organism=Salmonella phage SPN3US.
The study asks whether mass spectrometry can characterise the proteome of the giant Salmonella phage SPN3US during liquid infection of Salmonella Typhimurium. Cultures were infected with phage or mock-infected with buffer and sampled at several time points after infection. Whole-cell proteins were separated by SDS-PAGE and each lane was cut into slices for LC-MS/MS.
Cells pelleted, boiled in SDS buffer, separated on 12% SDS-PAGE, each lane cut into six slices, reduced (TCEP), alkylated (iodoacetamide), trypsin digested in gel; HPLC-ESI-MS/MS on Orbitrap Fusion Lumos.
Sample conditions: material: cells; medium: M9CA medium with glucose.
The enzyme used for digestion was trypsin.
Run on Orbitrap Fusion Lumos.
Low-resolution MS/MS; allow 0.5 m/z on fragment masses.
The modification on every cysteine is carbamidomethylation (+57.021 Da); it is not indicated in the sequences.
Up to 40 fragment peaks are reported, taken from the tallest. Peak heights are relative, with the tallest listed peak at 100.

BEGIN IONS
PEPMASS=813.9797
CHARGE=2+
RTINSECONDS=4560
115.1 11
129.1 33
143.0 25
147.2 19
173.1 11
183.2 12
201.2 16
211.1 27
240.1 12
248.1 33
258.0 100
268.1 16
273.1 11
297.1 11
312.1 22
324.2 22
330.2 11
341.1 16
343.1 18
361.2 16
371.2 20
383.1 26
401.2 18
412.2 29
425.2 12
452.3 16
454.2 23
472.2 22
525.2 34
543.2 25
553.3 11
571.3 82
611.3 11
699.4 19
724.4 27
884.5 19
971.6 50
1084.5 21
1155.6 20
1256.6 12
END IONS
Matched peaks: 147.2 is y1; 248.1 is y2; 361.2 is y3; 571.3 is y5; 699.4 is y6; 884.5 is y8; 971.6 is y9; 1084.5 is y10; 1155.6 is y11; 1256.6 is y12; 143.0 is b2; 258.0 is b3; 371.2 is b4; 472.2 is b5; 543.2 is b6; 129.1 is y1-H2O; 553.3 is y5-H2O; 240.1 is b3-H2O; 454.2 is b5-H2O; 525.2 is b6-H2O; 115.1 is a2; 343.1 is a4
Interpretation: AADLTAISGQKPLITK (prob. 0.99)
Calculated monoisotopic mass: 1625.9352 Da | Error: +5.9 ppm | Bonds covered: 12 of 15 | Cleavage: one end was not made by the enzyme